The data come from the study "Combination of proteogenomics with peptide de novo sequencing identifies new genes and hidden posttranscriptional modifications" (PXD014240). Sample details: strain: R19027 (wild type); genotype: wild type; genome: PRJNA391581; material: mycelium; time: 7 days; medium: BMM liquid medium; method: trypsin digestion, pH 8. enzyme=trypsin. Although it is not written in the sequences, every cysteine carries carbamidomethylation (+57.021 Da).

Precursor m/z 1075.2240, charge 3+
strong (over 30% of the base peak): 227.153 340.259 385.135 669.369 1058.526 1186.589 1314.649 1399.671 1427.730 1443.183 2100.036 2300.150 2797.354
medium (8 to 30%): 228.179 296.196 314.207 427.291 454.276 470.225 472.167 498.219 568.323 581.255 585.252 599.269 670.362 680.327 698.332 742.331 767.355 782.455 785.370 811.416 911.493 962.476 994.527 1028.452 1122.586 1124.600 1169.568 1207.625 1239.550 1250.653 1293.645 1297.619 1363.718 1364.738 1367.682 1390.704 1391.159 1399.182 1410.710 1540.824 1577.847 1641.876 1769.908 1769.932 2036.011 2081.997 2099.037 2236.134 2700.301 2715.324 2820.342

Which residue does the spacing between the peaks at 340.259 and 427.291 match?
A difference of 87.032 is observed; it matches serine (S), residue mass 87.032.

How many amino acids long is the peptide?
30 amino acid residues.

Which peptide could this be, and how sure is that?
ILISPDGDITVTNDGATILQQM[+15.9949]EITNHVAK
Match confidence: 99%

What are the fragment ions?
296.196 [LIS-H2O internal], 314.207 [LIS internal], 340.259 [b3], 385.135 [PDGD internal], 427.291 [b4], 454.276 [y4], 498.219 [PDGDI internal], 568.323 [y5], 599.269 [PDGDIT internal], 669.369 [y6], 782.455 [y7], 811.416 [b8], 911.493 [y8], 994.527 [y9-CH4SO], 1058.526 [y9], 1122.586 [y10-CH4SO], 1124.600 [b11], 1169.568 [y10-NH3], 1186.589 [y10], 1250.653 [y11-CH4SO], 1297.619 [y11-NH3], 1314.649 [y11], 1399.182 [y26++], 1410.710 [y12-NH3], 1427.730 [y12], 1540.824 [y13], 1641.876 [y14], 1769.932 [y16], 2081.997 [y19-H2O], 2100.036 [y19], 2300.150 [y21], 2700.301 [y25], 2797.354 [y26]

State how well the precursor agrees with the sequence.
The calculated m/z is 1075.2220, so the error is +1.8 ppm.

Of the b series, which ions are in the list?
b3, b4, b8 and b11.